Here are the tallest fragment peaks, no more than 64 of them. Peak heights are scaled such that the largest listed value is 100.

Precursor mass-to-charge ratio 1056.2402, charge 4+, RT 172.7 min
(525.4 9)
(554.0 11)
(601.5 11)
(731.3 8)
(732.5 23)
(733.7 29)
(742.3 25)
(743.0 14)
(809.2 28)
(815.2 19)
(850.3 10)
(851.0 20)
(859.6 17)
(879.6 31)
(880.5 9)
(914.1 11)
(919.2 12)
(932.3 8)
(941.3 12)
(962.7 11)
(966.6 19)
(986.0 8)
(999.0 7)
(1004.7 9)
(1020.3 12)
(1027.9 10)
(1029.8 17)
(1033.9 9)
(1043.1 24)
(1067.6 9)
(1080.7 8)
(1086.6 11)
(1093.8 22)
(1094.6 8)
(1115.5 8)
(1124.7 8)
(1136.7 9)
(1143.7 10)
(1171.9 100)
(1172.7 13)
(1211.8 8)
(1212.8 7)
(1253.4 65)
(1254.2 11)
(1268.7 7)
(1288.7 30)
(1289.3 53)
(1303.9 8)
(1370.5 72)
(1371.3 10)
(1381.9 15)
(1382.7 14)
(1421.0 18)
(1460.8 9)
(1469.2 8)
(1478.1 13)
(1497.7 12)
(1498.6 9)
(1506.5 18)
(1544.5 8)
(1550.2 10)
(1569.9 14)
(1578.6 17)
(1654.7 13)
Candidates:
1. (+229.16)-LSGNMFSTGSGNTYAYGVM(+15.99)DSGYRPNLSPEEAYDLGR: 99%
Modifications: a TMT 6/10/11-plex tag on the N-terminus and oxidation on M19; Calculated monoisotopic mass: 4220.9258 Da; Error: +1.4 ppm; Matched intensity: 60%; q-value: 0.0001; Precursor neutral mass: 4220.932 Da
Assigned peaks: b4 (601.5), y13++ (731.3), b5 (732.5), y14++ (809.2), y23+++ or b15++ (859.6), b6 (879.6), b6 iso1 (880.5), y24+++ (914.1), y16++ (919.2), y17++ (962.7), b7 (966.6), y27+++ (1004.7), y18++ (1020.3), b8 (1067.6), y19++ (1093.8), y31+++ (1115.5), b9 (1124.7), y10 (1136.7), y21++ (1171.9), b10 (1211.8), b10 iso1 (1212.8), y22++ (1253.4), b11 (1268.7), y23++ (1288.7), b23++ (1303.9), y24++ (1370.5), b24++ (1381.9), b12 (1382.7), y25++ (1421.0), y13 (1460.8), y27++ (1506.5), y28++ (1550.2), y29++ or b28-H2O++ (1578.6)

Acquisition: The sample is from Homo sapiens. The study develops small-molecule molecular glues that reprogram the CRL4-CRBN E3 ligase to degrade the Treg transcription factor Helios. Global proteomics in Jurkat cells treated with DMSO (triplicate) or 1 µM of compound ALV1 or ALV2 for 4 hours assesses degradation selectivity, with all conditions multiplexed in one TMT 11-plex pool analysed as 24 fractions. For digestion, trypsin was used. The fragmentation method was CID, and the measurements were made on Orbitrap Fusion Lumos. Expect fragment mass errors of up to 0.5 m/z.